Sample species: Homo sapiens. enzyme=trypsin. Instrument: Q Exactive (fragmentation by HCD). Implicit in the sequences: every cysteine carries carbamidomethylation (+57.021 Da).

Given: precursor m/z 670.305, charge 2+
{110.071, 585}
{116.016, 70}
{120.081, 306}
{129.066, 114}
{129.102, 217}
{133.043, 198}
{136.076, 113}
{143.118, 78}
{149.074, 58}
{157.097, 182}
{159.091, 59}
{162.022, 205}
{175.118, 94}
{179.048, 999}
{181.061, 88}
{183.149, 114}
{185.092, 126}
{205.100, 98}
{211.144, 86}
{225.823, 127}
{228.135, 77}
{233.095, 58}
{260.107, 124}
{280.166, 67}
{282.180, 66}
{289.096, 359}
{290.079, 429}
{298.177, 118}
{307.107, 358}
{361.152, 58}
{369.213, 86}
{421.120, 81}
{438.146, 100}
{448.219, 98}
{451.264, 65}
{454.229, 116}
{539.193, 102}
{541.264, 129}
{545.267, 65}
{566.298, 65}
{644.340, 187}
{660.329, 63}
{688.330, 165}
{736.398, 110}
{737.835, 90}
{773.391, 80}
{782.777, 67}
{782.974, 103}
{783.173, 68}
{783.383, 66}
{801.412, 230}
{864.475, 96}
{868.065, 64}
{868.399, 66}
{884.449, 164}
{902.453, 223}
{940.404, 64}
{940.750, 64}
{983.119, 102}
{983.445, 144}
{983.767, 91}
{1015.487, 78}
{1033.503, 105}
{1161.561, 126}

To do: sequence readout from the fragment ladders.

The neutral mass is 1338.595 Da for the 2+ precursor at m/z 670.305.

Here is the y series, read from the C-terminus and starting from water plus a proton (19.018):
y1 179.048: +160.030 = C(+57.02)
y2 307.107: +128.059 = Q
y3 438.146: +131.039 = M
y4 539.193: +101.047 = T
Subtracting the last y ion from MH+: 800.41 = residues not identified by this step

Reading the b ions from the N-terminus, with a proton (1.007) as the start:
b2 185.092: +184.085 = possibly P + S (order not shown)
b3 298.177: +113.085 = L/I
b4 369.213: +71.036 = A
b6 541.264: +172.051 = possibly D + G (order not shown)
b7 688.330: +147.066 = F
b8 801.412: +113.082 = L/I
b9 902.453: +101.041 = T
b10 1033.503: +131.050 = M
b11 1161.561: +128.058 = Q
Subtract the last b ion from the whole peptide (MH+, less water): 160.03 = C(+57.02)

The steps fix [gap 184.085]LA[gap 172.051]FLTMQC, where a mass stands for residues that they leave open. Leu and Ile weigh the same, so both are written L.

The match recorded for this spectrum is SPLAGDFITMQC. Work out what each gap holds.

Gap 184.085 -> SP (184.085)
Gap 172.051 -> GD (172.048)
Its calculated mass is 1338.595 Da, and the precursor gives 1338.595.

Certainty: 0.99
Peak labels:
ion	m/z
imm F	120.081
AG internal	129.066
imm C(cam)	133.043
a2	157.097
y1	179.048
PL-CO internal	183.149
b2	185.092
TM-CO internal	205.100
PL internal	211.144
TM internal	233.095
MQ internal	260.107
b3-H2O	280.166
PLA internal	282.180
y2-H2O	289.096
y2-NH3	290.079
b3	298.177
y2	307.107
TMQ internal	361.152
b4	369.213
y3-NH3	421.120
y3	438.146
PLAGD internal	454.229
y4	539.193
b6	541.264
b7	688.330
b8	801.412
b9-H2O	884.449
b9	902.453
b10-H2O	1015.487
b10	1033.503
b11	1161.561